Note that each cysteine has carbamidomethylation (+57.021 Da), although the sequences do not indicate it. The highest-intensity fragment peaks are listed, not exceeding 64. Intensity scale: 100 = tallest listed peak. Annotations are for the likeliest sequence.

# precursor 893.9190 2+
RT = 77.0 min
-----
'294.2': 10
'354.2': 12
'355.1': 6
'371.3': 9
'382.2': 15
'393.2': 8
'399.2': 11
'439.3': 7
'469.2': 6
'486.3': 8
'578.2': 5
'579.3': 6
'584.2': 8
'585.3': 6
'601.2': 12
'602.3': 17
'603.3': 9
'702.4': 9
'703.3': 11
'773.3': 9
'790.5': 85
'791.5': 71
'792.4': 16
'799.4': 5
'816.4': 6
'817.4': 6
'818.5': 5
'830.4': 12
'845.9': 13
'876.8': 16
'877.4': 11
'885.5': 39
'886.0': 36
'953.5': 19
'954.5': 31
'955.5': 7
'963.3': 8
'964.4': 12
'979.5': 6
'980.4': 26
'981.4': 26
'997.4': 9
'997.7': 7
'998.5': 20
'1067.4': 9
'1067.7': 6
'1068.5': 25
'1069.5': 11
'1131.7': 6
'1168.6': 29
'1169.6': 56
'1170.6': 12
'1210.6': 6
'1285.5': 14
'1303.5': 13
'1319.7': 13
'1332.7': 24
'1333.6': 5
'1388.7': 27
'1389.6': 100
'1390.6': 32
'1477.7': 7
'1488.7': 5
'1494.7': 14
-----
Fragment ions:
294.2	y2
371.3	a5
382.2	b5-NH3
393.2	y3
399.2	b5
439.3	b6-NH3
578.2	y5
601.2	b7-H2O
602.3	b7-NH3
702.4	b8-H2O
703.3	b8-NH3
773.3	y14++ or y7-NH3
790.5	y7
816.4	b9-H2O
817.4	b9-NH3
830.4	y15++
953.5	y8
979.5	b10-H2O
980.4	b10-NH3
997.4	b10
1067.4	y9
1168.6	y10
1388.7	y12
Ranked matches:
#1 GANGVGYTNYPDNAVFK (confidence 99%)
Formula: C80H115N21O26
Calculated mass: 1785.8322 Da
Precursor error: -4.9 ppm
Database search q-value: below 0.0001
From protein: Pyruvate carboxylase (AB1Y20_000691, A0AB34K658)
Location: 662-678
Species: Prymnesium parvum
Order not fixed by the main ion series: G1-A2, N3-V5, G6-Y7, P11-D12, N13-A14, F16-K17

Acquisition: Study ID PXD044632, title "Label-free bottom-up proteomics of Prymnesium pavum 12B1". The sample material stems from Prymnesium parvum. Sample details: strain: 12B1; material: lyophilized cell pellet; extract: tryptic peptides (urea/SDS lysate). For digestion, trypsin was used. Instrument = Orbitrap Fusion; fragmentation = CID. Low-resolution MS/MS; allow 0.5 m/z on fragment masses.